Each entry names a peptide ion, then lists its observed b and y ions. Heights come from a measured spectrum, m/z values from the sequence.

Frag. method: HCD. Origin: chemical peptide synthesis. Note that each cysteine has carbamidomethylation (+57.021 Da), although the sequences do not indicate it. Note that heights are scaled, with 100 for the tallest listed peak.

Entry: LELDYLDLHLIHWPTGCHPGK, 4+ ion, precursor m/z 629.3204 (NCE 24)
mz 147.113 intens 2 = y1, mz 243.134 intens 64 = b2, mz 301.187 intens 12 = y3, mz 356.218 intens 4 = b3, mz 427.203 intens 11 = y8^2, mz 438.246 intens 2 = y4,
mz 471.245 intens 2 = b4, mz 520.243 intens 5 = y9^2, mz 551.621 intens 7 = y14^3, mz 613.327 intens 5 = b10^2, mz 627.658 intens 5 = y16^3, mz 645.314 intens 4 = y11^2,
mz 682.012 intens 23 = y17^3, mz 701.856 intens 5 = y12^2, mz 720.355 intens 26 = y18^3, mz 738.398 intens 7 = b12^2, mz 747.392 intens 8 = b6, mz 756.346 intens 4 = y7,
mz 758.049 intens 100 = y19^3, mz 770.385 intens 7 = y13^2, mz 801.063 intens 26 = y20^3, mz 831.438 intens 4 = b13^2, mz 853.398 intens 22 = y8, mz 862.419 intens 5 = b7,
mz 884.441 intens 8 = y15^2, mz 1080.028 intens 4 = y18^2

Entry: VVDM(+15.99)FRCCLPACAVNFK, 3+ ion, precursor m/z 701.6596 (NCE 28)
mz 147.113 intens 5 = y1, mz 199.144 intens 24 = b2, mz 294.181 intens 6 = y2, mz 314.171 intens 6 = b3, mz 369.684 intens 1 = y6^2, mz 408.224 intens 16 = y3,
mz 453.729 intens 49 = y8^2, mz 461.206 intens 2 = b4, mz 462.707 intens 2 = b7^2, mz 507.293 intens 7 = y4, mz 510.271 intens 2 = y9^2, mz 542.722 intens 15 = b8^2,
mz 578.330 intens 9 = y5, mz 599.264 intens 4 = b9^2, mz 608.275 intens 1 = b5, mz 683.309 intens 2 = b11^2, mz 738.360 intens 19 = y6, mz 748.352 intens 6 = y12^2,
mz 764.376 intens 3 = b6, mz 809.397 intens 17 = y7, mz 821.886 intens 9 = y13^2, mz 895.404 intens 10 = y14^2, mz 906.450 intens 100 = y8, mz 924.407 intens 4 = b7,
mz 952.917 intens 73 = y15^2, mz 1002.452 intens 15 = y16^2, mz 1019.534 intens 4 = y9, mz 1084.437 intens 14 = b8, mz 1179.565 intens 1 = y10, mz 1197.521 intens 16 = b9,
mz 1339.596 intens 1 = y11, mz 1365.611 intens 1 = b11

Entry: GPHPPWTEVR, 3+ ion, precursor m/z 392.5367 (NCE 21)
mz 155.081 intens 3 = b2, mz 175.119 intens 5 = y1, mz 243.627 intens 4 = b5^2, mz 252.642 intens 16 = y4^2, mz 274.187 intens 33 = y2, mz 292.140 intens 18 = b3,
mz 336.666 intens 34 = b6^2, mz 387.190 intens 8 = b7^2, mz 389.193 intens 10 = b4, mz 394.208 intens 2 = y6^2, mz 403.230 intens 52 = y3, mz 442.735 intens 9 = y7^2,
mz 486.246 intens 19 = b5, mz 504.278 intens 100 = y4, mz 511.264 intens 3 = y8^2, mz 672.325 intens 16 = b6, mz 690.357 intens 7 = y5, mz 773.373 intens 3 = b7

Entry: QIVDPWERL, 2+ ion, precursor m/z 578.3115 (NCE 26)
mz 132.102 intens 1 = y1, mz 242.150 intens 20 = b2, mz 288.203 intens 4 = y2, mz 341.218 intens 5 = b3, mz 350.692 intens 37 = y5^2, mz 408.206 intens 15 = y6^2,
mz 417.246 intens 5 = y3, mz 456.245 intens 4 = b4, mz 457.740 intens 2 = y7^2, mz 512.764 intens 5 = b8^2, mz 603.325 intens 6 = y4, mz 700.378 intens 100 = y5,
mz 815.405 intens 45 = y6, mz 914.473 intens 57 = y7, mz 1027.557 intens 3 = y8

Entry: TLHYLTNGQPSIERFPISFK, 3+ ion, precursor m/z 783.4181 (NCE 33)
mz 147.113 intens 66 = y1, mz 215.139 intens 32 = b2, mz 294.181 intens 26 = y2, mz 352.198 intens 100 = b3, mz 381.213 intens 29 = y3, mz 450.732 intens 8 = b8^2,
mz 515.261 intens 40 = b4, mz 591.350 intens 7 = y5, mz 628.345 intens 10 = b5, mz 660.869 intens 43 = y11^2, mz 860.954 intens 27 = y15^2, mz 900.457 intens 8 = b8,
mz 917.497 intens 47 = y16^2, mz 999.028 intens 46 = y17^2, mz 1023.562 intens 10 = y8, mz 1067.558 intens 18 = y18^2, mz 1320.731 intens 89 = y11

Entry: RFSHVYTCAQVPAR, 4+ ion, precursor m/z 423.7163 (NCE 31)
mz 172.108 intens 13 = y3^2, mz 175.119 intens 31 = y1, mz 221.642 intens 1 = y4^2, mz 246.156 intens 8 = y2, mz 264.138 intens 1 = b6^3, mz 264.638 intens 5 = b4^2,
mz 285.672 intens 1 = y5^2, mz 304.177 intens 1 = b2, mz 314.172 intens 12 = b5^2, mz 343.209 intens 100 = y3, mz 391.209 intens 1 = b3, mz 395.703 intens 17 = b6^2,
mz 442.277 intens 21 = y4, mz 446.227 intens 17 = b7^2, mz 526.243 intens 22 = b8^2, mz 528.268 intens 15 = b4, mz 561.761 intens 13 = b9^2, mz 625.790 intens 4 = b10^2,
mz 627.336 intens 19 = b5, mz 641.373 intens 1 = y6, mz 790.399 intens 7 = b6, mz 891.447 intens 4 = b7, mz 1051.478 intens 1 = b8, mz 1122.515 intens 4 = b9

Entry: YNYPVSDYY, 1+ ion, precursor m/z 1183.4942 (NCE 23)
mz 278.114 intens 6 = b2, mz 345.145 intens 2 = y2, mz 441.177 intens 10 = b3, mz 538.230 intens 4 = b4, mz 547.203 intens 2 = y4, mz 637.298 intens 18 = b5,
mz 646.272 intens 1 = y5, mz 724.330 intens 6 = b6, mz 743.325 intens 100 = y6, mz 839.357 intens 18 = b7, mz 906.388 intens 37 = y7, mz 1002.420 intens 25 = b8,
mz 1020.431 intens 1 = y8

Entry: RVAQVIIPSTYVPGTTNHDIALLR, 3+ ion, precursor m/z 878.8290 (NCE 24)
mz 175.119 intens 5 = y1, mz 439.285 intens 4 = b8^2, mz 554.341 intens 3 = b5, mz 585.408 intens 5 = y5, mz 614.856 intens 7 = b11^2, mz 654.357 intens 100 = y12^2,
mz 664.390 intens 8 = b12^2, mz 667.425 intens 8 = b6, mz 703.891 intens 11 = y13^2, mz 780.509 intens 43 = b7, mz 785.423 intens 3 = y14^2, mz 927.989 intens 6 = y17^2,
mz 951.537 intens 4 = y8, mz 1052.585 intens 4 = y9, mz 1065.641 intens 12 = b10, mz 1082.081 intens 3 = b20^2, mz 1117.600 intens 3 = b21^2, mz 1153.632 intens 3 = y10,
mz 1210.654 intens 4 = y11, mz 1228.705 intens 18 = b11, mz 1230.684 intens 4 = b23^2, mz 1307.707 intens 88 = y12, mz 1327.773 intens 37 = b12

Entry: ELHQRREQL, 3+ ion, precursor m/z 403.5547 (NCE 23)
mz 132.102 intens 17 = y1, mz 415.236 intens 59 = y6^2, mz 483.765 intens 100 = y7^2, mz 539.281 intens 39 = b8^2, mz 540.307 intens 26 = y8^2

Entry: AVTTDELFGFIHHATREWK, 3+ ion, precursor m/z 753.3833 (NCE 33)
mz 147.113 intens 68 = y1, mz 171.113 intens 69 = b2, mz 662.849 intens 27 = y10^2, mz 691.360 intens 59 = y11^2, mz 764.894 intens 47 = y12^2, mz 790.421 intens 29 = y6,
mz 821.436 intens 48 = y13^2, mz 885.957 intens 47 = y14^2, mz 927.480 intens 53 = y7, mz 943.471 intens 85 = y15^2, mz 993.995 intens 55 = y16^2, mz 1044.519 intens 100 = y17^2,
mz 1064.538 intens 55 = y8, mz 1177.623 intens 26 = y9

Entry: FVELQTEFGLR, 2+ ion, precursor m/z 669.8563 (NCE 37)
mz 175.119 intens 26 = y1, mz 247.144 intens 77 = b2, mz 288.203 intens 4 = y2, mz 345.224 intens 18 = y3, mz 376.187 intens 34 = b3, mz 489.271 intens 3 = b4,
mz 492.293 intens 45 = y4, mz 621.336 intens 20 = y5, mz 722.383 intens 71 = y6, mz 850.442 intens 65 = y7, mz 963.526 intens 64 = y8, mz 1092.568 intens 100 = y9,
mz 1191.637 intens 7 = y10

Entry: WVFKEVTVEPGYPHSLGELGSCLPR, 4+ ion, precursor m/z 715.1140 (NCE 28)
mz 175.119 intens 7 = y1, mz 272.172 intens 7 = y2, mz 286.155 intens 12 = b2, mz 316.663 intens 2 = y5^2, mz 345.174 intens 4 = y6^2, mz 385.256 intens 4 = y3,
mz 401.716 intens 4 = y7^2, mz 433.223 intens 2 = b3, mz 445.742 intens 5 = b7^2, mz 495.276 intens 3 = b8^2, mz 545.286 intens 8 = y4, mz 548.272 intens 6 = y15^3,
mz 559.798 intens 4 = b9^2, mz 561.318 intens 2 = b4, mz 580.623 intens 28 = y16^3, mz 632.318 intens 11 = y5, mz 663.335 intens 3 = y12^2, mz 689.340 intens 27 = y6,
mz 690.342 intens 12 = y19^3, mz 690.361 intens 12 = b5, mz 711.862 intens 25 = y13^2, mz 718.366 intens 13 = b12^2, mz 789.429 intens 6 = b6, mz 793.393 intens 6 = y14^2,
mz 802.424 intens 7 = y7, mz 821.904 intens 17 = y15^2, mz 858.100 intens 7 = y23^3, mz 870.430 intens 100 = y16^2, mz 890.477 intens 15 = b7, mz 934.952 intens 10 = y17^2,
mz 984.486 intens 5 = y18^2, mz 988.488 intens 9 = y9, mz 989.545 intens 12 = b8, mz 1028.512 intens 3 = b18^2, mz 1101.572 intens 4 = y10, mz 1113.565 intens 3 = b20^2,
mz 1118.588 intens 6 = b9, mz 1188.604 intens 4 = y11, mz 1422.716 intens 2 = y13

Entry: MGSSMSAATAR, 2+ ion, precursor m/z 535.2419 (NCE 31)
mz 175.119 intens 6 = y1, mz 189.069 intens 30 = b2, mz 246.156 intens 4 = y2, mz 276.101 intens 16 = b3, mz 347.204 intens 9 = y3, mz 354.179 intens 2 = y7^2,
mz 363.133 intens 4 = b4, mz 397.695 intens 1 = y8^2, mz 418.241 intens 21 = y4, mz 489.278 intens 32 = y5, mz 494.174 intens 2 = b5, mz 576.310 intens 100 = y6,
mz 707.350 intens 46 = y7, mz 794.383 intens 43 = y8, mz 881.415 intens 36 = y9, mz 938.436 intens 75 = y10

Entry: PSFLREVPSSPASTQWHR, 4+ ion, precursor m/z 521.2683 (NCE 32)
mz 175.119 intens 82 = y1, mz 185.092 intens 54 = b2, mz 312.178 intens 35 = y2, mz 328.167 intens 13 = y8^3, mz 357.177 intens 11 = y9^3, mz 364.185 intens 9 = y5^2,
mz 365.698 intens 19 = b6^2, mz 407.701 intens 28 = y6^2, mz 415.232 intens 28 = b7^2, mz 418.539 intens 18 = y11^3, mz 491.746 intens 68 = y8^2, mz 498.257 intens 100 = y3,
mz 507.274 intens 35 = b9^2, mz 535.262 intens 29 = y9^2, mz 550.790 intens 55 = b10^2, mz 626.316 intens 65 = y4, mz 627.305 intens 63 = y11^2, mz 633.327 intens 51 = y16^3,
mz 634.835 intens 21 = b12^2, mz 662.338 intens 52 = y17^3, mz 727.363 intens 44 = y5, mz 814.395 intens 45 = y6, mz 829.457 intens 44 = b7, mz 885.433 intens 17 = y7,
mz 982.485 intens 29 = y8